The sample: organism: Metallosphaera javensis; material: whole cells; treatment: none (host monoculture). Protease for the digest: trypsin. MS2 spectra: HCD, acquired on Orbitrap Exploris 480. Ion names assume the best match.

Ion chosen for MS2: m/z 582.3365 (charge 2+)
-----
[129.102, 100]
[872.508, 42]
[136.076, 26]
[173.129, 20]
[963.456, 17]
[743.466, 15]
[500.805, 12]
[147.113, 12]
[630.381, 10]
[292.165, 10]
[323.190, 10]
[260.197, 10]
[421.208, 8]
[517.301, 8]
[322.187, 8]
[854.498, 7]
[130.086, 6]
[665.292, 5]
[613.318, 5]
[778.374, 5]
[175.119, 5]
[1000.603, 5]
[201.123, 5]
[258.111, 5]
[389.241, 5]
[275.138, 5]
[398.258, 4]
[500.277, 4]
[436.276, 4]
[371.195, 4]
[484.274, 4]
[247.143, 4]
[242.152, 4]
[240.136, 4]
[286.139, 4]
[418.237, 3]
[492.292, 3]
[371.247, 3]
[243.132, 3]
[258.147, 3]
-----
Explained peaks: y1-H2O at 129.102, y1-NH3 at 130.086, immonium Y at 136.076, y1 at 147.113, internal-KE-H2O at 240.136, internal-IQ at 242.152, internal-EL at 243.132, internal-KE at 258.147, y2 at 260.197, b2-NH3 at 275.138, b2 at 292.165, internal-IQE at 371.195, y3 at 389.241, b3 at 421.208, internal-ELIQ at 484.274, y8-NH3^2+ at 492.292, y4-NH3 at 500.277, y8^2+ at 500.805, y4 at 517.301, y5 at 630.381, y6 at 743.466, y7-H2O at 854.498, y7 at 872.508, y8 at 1000.603
Sequence: YKELIQELK
ID confidence: 99%
Modifications: none; Theoretical neutral mass: 1162.6598 Da; Precursor error: -1.1 ppm; Bond coverage: 8 of 8; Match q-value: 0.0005; Measured neutral mass: 1162.658 Da; Order not shown by the fragments: none